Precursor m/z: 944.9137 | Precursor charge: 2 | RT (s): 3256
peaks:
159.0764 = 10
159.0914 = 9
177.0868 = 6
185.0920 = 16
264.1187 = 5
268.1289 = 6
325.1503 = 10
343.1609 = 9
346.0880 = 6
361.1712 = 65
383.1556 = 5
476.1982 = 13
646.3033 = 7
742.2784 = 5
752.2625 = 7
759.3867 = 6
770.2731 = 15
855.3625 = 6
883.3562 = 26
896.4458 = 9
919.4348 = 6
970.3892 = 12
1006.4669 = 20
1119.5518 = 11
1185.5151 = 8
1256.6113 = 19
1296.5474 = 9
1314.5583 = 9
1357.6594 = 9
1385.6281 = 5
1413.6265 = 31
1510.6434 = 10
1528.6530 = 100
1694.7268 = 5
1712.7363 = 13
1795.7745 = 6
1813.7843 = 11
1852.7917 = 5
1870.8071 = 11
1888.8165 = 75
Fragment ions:
* 159.0764 = y2-H2O+
* 159.0914 = immonium W
* 177.0868 = y2+
* 185.0920 = int. PS
* 264.1187 = y3+
* 343.1609 = y4-H2O+
* 346.0880 = b3+
* 361.1712 = y4+
* 476.1982 = y5+
* 742.2784 = a6+
* 752.2625 = b6-H2O+
* 770.2731 = b6+
* 855.3625 = a7+
* 883.3562 = b7+
* 919.4348 = y9+
* 970.3892 = b8+
* 1006.4669 = y10+
* 1119.5518 = y11+
* 1185.5151 = b10+
* 1256.6113 = y12+
* 1296.5474 = b11-H2O+
* 1314.5583 = b11+
* 1357.6594 = y13+
* 1385.6281 = a12+
* 1413.6265 = b12+
* 1510.6434 = b13-H2O+
* 1528.6530 = b13+
* 1694.7268 = b15-H2O+
* 1712.7363 = b15+
* 1795.7745 = b16-H2O+
* 1813.7843 = b16+
* 1888.8165 = precursor+
Peptide call: DDDWTHLSSKEVDPSTG (high)
Theoretical neutral mass: 1887.8123 Da | Precursor error: +0.3 ppm | Bond coverage: 13 of 16 | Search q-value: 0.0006 | Measured neutral mass: 1887.813 Da | Order taken from the database: S9-K10

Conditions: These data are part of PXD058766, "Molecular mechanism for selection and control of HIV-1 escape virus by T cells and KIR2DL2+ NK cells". The study's record names Homo sapiens and Human immunodeficiency virus 1. Sample details: strain: CD4.221-C*12:02; material: B lymphoblastoid cells; treatment: HIV-1 NL4-3 PolV472A infection; genotype: virus Pol V472A mutant; time: 3 days post infection; extract: HLA class I peptides (W6/32 immunoprecipitation); fraction: even fraction pool. Digestion protocol: none (no protease). The mass spectrometer used for acquisition was Q Exactive HF.